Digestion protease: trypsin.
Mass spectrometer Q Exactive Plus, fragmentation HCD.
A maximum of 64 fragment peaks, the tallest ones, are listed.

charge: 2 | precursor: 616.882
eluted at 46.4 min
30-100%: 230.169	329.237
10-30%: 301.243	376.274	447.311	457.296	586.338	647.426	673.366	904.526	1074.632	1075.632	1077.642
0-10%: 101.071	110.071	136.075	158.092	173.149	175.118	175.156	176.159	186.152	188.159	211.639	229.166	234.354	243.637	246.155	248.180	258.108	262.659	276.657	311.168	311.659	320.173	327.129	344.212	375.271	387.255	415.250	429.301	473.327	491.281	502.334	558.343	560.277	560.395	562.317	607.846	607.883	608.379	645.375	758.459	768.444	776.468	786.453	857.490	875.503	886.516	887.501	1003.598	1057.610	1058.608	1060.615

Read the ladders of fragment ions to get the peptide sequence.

The precursor, m/z 616.882 with charge state 2+, has neutral mass 1231.749 Da.

y-ion series, C-terminus onward, starting at 19.018 (water plus a proton):
y1 376.274: +357.256 = K(+229.16)
y2 447.311: +71.037 = A
y3 560.395: +113.084 = L/I
y4 647.426: +87.031 = S
y5 776.468: +129.042 = E
y6 904.526: +128.058 = Q
Gap from the last y ion to MH+: 328.23 = V with the terminal +229.16

b series, read from the N-terminus, starting from a proton (1.007):
b1 329.237: +328.230 = V with the terminal +229.16
b2 457.296: +128.059 = Q
b3 586.338: +129.042 = E
b4 673.366: +87.028 = S
b5 786.453: +113.087 = L/I
b6 857.490: +71.037 = A
The whole peptide (MH+ - H2O) lies 357.26 above the last b ion, matching K(+229.16)

The matched peptide reads (tmt)-VQESLAK(tmt) and has a calculated mass of 1231.754 Da. The mass differences alone cannot distinguish L from I.

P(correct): 0.99
Labelled peaks:
| m/z | ion |
|---|---|
| 230.169 | cleaved tag |
| 329.237 | b1 |
| 301.243 | a1 |
| 376.274 | y1 |
| 447.311 | y2 |
| 586.338 | b3 |
| 647.426 | y4 |
| 457.296 | b2 |
| 904.526 | y6 |
| 673.366 | b4 |
| 786.453 | b5 |
| 857.490 | b6 |
| 776.468 | y5 |
| 558.343 | a3 |
| 887.501 | y6-NH3 |
| 560.395 | y3 |
| 758.459 | y5-H2O |
| 258.108 | int QE |
| 645.375 | a4 |
| 429.301 | a2 |
| 768.444 | b5-H2O |
| 886.516 | y6-H2O |
| 101.071 | immonium Q |